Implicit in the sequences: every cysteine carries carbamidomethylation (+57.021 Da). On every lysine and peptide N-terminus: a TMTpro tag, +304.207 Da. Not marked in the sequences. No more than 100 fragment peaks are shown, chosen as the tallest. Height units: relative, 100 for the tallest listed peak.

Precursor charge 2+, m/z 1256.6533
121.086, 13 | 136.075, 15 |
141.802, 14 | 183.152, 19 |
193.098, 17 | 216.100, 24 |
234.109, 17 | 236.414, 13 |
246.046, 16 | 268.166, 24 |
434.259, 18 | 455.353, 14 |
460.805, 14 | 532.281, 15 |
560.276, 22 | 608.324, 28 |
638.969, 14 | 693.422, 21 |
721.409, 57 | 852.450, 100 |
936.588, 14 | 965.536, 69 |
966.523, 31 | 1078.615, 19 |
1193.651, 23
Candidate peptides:
1. ESSLMLLDQGLDPLGYEIQS (highly likely)
Monoisotopic mass: 2511.2739 Da | Error: +7.2 ppm | Bonds covered: 8 of 19 | Protein match: Nuclear pore complex protein Nup107 (Nup107, Q8BH74) | Observed mass: 2511.292 Da
Peak labels: 136.075 = Imm-Y, 216.100 = y2-18, 234.109 = y2, 268.166 = int PLG, 434.259 = b1, 560.276 = int PLGYE, 608.324 = b3, 721.409 = b4, 852.450 = b5, 965.536 = b6, 1078.615 = b7, 1193.651 = b8

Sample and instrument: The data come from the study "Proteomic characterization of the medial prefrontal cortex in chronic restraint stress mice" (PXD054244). Sampled organism(s): Mus musculus. Recorded for this sample: material: medial prefrontal cortex. The protease here was trypsin. The experiment used Orbitrap Fusion Lumos as its mass spectrometer.